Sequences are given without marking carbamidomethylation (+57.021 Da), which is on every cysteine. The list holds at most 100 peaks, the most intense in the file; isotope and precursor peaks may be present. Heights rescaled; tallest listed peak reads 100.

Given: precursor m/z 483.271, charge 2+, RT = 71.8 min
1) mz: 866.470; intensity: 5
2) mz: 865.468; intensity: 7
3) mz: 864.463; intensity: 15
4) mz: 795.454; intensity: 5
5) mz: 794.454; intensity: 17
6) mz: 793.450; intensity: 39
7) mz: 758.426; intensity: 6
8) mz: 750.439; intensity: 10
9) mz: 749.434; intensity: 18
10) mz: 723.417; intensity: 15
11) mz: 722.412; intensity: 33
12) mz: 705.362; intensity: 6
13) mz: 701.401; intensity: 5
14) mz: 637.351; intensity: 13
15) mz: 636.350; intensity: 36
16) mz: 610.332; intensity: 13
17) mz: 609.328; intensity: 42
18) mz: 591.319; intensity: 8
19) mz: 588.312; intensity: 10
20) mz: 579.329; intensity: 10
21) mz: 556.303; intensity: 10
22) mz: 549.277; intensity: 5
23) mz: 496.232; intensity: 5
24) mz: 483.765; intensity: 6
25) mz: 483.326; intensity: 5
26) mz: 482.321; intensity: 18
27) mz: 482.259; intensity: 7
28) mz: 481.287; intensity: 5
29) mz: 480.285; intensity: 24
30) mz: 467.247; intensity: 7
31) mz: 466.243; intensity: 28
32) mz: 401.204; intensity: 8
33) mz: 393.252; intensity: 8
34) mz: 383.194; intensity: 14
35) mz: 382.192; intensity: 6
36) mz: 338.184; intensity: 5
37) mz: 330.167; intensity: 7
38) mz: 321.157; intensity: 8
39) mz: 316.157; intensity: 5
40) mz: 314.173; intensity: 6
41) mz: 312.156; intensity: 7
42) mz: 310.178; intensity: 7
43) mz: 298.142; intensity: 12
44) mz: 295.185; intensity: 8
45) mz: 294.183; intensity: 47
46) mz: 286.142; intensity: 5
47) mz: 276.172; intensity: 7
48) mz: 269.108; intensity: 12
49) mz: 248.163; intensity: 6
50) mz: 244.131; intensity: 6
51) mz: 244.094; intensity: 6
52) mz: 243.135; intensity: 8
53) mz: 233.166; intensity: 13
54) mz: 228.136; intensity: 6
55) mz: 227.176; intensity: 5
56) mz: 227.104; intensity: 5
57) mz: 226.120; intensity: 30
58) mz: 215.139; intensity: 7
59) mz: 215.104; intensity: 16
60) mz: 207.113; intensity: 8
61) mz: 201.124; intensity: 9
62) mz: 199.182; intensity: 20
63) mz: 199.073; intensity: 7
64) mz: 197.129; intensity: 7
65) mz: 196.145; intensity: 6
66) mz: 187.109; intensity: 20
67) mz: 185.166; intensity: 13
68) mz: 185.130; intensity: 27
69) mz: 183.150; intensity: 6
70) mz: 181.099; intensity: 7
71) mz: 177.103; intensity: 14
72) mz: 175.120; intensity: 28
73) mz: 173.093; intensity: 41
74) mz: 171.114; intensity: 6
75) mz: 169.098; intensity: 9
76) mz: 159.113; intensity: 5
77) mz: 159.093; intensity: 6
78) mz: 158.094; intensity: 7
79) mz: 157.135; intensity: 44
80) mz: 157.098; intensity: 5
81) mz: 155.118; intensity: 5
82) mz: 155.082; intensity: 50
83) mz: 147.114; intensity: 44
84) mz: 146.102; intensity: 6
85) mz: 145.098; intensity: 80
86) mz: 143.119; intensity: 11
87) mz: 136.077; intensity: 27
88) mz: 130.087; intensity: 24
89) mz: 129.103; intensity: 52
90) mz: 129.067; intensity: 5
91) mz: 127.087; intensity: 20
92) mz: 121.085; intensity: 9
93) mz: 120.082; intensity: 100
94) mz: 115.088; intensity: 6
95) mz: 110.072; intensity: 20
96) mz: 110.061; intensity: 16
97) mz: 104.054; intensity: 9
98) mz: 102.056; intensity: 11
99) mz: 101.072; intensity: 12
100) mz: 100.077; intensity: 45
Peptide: ATAIESVFK
Assignment confidence: 99%
PTMs: none; Formula: C44H72N10O14; Share of listed intensity explained: 48%; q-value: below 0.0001; Protein match: Oleate-induced peroxisomal protein POX18 (CAALFM_C301420CA, Q5AJ84); Position in protein: 111-119; Precursor neutral mass: 964.527 Da; Residues whose order the peaks leave open: A1-T2
Matched peaks: imm. E at 102.056, imm. F at 120.082, imm. F isotope at 121.085, y(1)-H2O at 129.103, y(1)-NH3 at 130.087, a(2) at 145.098, a(2) isotope at 146.102, y(1) at 147.114, b(2)-H2O at 155.082, b(2) at 173.093, b(3)-H2O at 226.120, b(3) at 244.131, y(2)-H2O at 276.172, y(2) at 294.183, y(2) isotope at 295.185, internal IES-H2O at 312.156, internal AIE at 314.173, internal IES at 330.167, y(3) at 393.252, internal AIES at 401.204, y(4) at 480.285, y(4) isotope at 481.287, y(5)-H2O at 591.319, y(5) at 609.328, y(5) isotope at 610.332, y(6) at 722.412, y(6) isotope at 723.417, y(7) at 793.450, y(7) isotope at 794.454, y(7) 2nd isotope at 795.454
Probably mixed in: VDLGIGAYR, 2+, precursor 482.27. Ions: y(1) at 175.120, b(2) at 215.104, y(2) at 338.184, y(4) at 466.243, y(5) at 579.329, y(6) at 636.350, y(7) at 749.434, y(8) at 864.463

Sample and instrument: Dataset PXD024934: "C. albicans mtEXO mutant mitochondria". The sample is from Candida albicans. Protein digestion was performed with trypsin. The measurements used LTQ Orbitrap Elite as the mass spectrometer and HCD for fragmentation.